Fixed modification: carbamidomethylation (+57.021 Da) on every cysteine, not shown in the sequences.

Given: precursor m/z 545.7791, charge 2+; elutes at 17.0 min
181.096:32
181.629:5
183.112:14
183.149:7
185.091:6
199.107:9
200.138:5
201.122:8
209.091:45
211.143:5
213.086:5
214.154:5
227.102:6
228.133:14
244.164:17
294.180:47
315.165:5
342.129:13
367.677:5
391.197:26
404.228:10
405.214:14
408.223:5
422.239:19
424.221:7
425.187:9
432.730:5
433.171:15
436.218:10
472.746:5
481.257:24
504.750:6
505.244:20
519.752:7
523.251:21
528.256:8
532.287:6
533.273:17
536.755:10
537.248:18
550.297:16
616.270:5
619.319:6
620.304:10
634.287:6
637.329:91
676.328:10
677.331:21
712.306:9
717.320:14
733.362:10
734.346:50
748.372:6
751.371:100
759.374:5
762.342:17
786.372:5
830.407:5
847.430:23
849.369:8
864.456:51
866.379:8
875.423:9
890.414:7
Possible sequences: {"EPLNSQQFK": "99%"}
Chemical formula: C48H75N13O16
Precursor error: -1.7 ppm
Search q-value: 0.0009
Residues whose order the peaks leave open: F8-K9
Matched peaks: internal PL-CO 183.149; a2 199.107; internal LN-CO 200.138; b2-H2O 209.091; internal PL 211.143; b2 227.102; internal LN 228.133; y2 294.180; internal LNS 315.165; y6-NH3²⁺ 367.677; y3-H2O 404.228; y3-NH3 405.214; y3 422.239; y7-NH3²⁺ 424.221; y7²⁺ 432.730; b4-H2O 436.218; y8-NH3²⁺ 472.746; y8²⁺ 481.257; b5-H2O 523.251; y4-H2O 532.287; y4-NH3 533.273; y4 550.297; y5-H2O 619.319; y5-NH3 620.304; y5 637.329; y6-H2O 733.362; y6-NH3 734.346; y6 751.371; y7-NH3 847.430; y7 864.456

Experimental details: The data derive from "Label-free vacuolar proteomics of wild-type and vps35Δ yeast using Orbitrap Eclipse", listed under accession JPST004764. Source species: Saccharomyces cerevisiae. Experimental condition: strain: BY4741; material: isolated vacuoles; genotype: vps35 deletion; time: stationary phase. Proteolytic enzyme: trypsin. The fragmentation method was HCD, and the measurements were made on Orbitrap Eclipse.